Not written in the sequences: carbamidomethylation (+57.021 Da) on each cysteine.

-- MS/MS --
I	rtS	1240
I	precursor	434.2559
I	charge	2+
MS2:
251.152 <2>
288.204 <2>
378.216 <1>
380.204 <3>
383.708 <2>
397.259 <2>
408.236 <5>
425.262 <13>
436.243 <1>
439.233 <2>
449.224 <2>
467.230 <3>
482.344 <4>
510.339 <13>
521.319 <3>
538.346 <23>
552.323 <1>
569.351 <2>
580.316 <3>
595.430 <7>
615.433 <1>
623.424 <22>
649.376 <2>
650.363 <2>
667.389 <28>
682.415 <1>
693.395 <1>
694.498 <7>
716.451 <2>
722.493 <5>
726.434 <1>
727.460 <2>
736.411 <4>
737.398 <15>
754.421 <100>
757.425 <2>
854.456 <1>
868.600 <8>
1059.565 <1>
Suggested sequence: ISELHLR
Certainty: almost certain, 98%
Calculated monoisotopic mass: 866.4974 Da
Mass error: -0.2 ppm
Intensity explained: 67%
Backbone bonds with an ion: 6 of 6
Precursor neutral mass: 866.497 Da
Order not fixed by the main ion series: none
Matched peaks: 251.152 -> internal LH | 288.204 -> y2+ | 408.236 -> y3-NH3+ | 425.262 -> y3+ | 521.319 -> y4-NH3+ | 538.346 -> y4+ | 649.376 -> y5-H2O+ | 650.363 -> y5-NH3+ | 667.389 -> y5+ | 693.395 -> b6+ | 736.411 -> y6-H2O+ | 737.398 -> y6-NH3+ | 754.421 -> y6+

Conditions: The analysed material came from Mus musculus. Experimental condition: extract: BONCAT-labelled protein enrichment (DBCO beads). The peptides come from proteins digested with trypsin. Tandem mass spectra were obtained on timsTOF Pro.